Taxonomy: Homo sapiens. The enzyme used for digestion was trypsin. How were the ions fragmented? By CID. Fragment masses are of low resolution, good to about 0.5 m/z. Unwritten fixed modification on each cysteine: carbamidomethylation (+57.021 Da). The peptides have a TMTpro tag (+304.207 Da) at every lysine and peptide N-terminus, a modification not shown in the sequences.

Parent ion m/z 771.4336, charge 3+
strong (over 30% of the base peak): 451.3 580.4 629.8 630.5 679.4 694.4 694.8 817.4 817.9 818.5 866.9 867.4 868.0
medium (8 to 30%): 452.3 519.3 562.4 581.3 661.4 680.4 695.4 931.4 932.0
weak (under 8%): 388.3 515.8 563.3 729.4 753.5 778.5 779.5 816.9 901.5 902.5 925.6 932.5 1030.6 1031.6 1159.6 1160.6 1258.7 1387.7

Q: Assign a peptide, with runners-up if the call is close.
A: DVPLTAEEVEFVVEK [very high, 99%]

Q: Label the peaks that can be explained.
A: b12++ at 817.9; y2+ at 580.4; b13++ at 867.4; y1+ at 451.3; y3+ at 679.4; b10++ at 694.4; b9++ at 629.8; y2+ 13C at 581.3; y3+ 13C at 680.4; y1+ 13C at 452.3; y2-H2O+ at 562.4; y3-H2O+ at 661.4; b2+ at 519.3; b14++ at 931.4; b7+ at 1030.6; y5+ at 925.6; b4+ at 729.4; b8+ at 1159.6; b7++ at 515.8; b10+ at 1387.7; b8+ 13C at 1160.6; y4+ at 778.5; b6+ at 901.5; b9+ at 1258.7; b7+ 13C at 1031.6

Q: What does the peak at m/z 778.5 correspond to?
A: Peak m/z 778.5 -> y4+: the last 4 residues (VVEK), charge 1+.

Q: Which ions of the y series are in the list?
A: y1, y2, y3, y4 and y5.

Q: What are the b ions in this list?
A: b2, b4, b6, b7, b8, b9, b10, b12, b13 and b14.